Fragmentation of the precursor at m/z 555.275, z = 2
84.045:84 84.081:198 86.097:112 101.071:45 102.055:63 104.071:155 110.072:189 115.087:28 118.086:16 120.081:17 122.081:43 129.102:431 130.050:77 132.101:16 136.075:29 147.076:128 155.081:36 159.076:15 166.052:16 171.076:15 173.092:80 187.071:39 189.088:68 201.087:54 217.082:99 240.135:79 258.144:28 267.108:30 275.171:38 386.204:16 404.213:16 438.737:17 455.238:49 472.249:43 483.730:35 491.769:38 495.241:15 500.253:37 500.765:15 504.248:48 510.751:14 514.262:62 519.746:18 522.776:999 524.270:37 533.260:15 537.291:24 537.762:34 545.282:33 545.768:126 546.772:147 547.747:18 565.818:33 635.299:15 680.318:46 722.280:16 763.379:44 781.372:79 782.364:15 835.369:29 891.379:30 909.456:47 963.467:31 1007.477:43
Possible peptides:
- AEKTFEEKQ (confident, 99%)
Molecular formula: C48H76N12O18; Cleavages seen: 7 of 8; Source protein: Nucleolin (NCL, P19338); Residues: 442-450; Protein's organism: Homo sapiens; Residues whose order the peaks leave open: A1-E2
What each peak is: 84.08 imm K-NH3, 546.77 precursor-NH3²⁺, 147.08 y1, 84.05 imm E-H2O, 173.09 a2, 781.37 y6, 130.05 y1-NH3, 102.06 imm E, 201.09 b2, 455.24 y7²⁺, 909.46 y7, 680.32 y5, 101.07 imm Q, 275.17 y2, 963.47 b8, 835.37 b7, 258.14 y2-NH3, 120.08 imm F, 404.21 y3, 386.20 y3-H2O, 533.26 y4, 510.75 y8-H2O²⁺

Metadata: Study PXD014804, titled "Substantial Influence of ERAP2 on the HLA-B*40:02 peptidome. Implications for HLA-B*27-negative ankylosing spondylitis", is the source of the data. The material is from Homo sapiens. Sample details: strain: HMy2.C1R transfected with HLA-B*40:02; material: B lymphoblastoid cells; extract: HLA class I-bound peptides (W6/32 immunoaffinity, acid elution). Digestion protocol: none (no protease). Mass spectrometer Q Exactive, fragmentation HCD.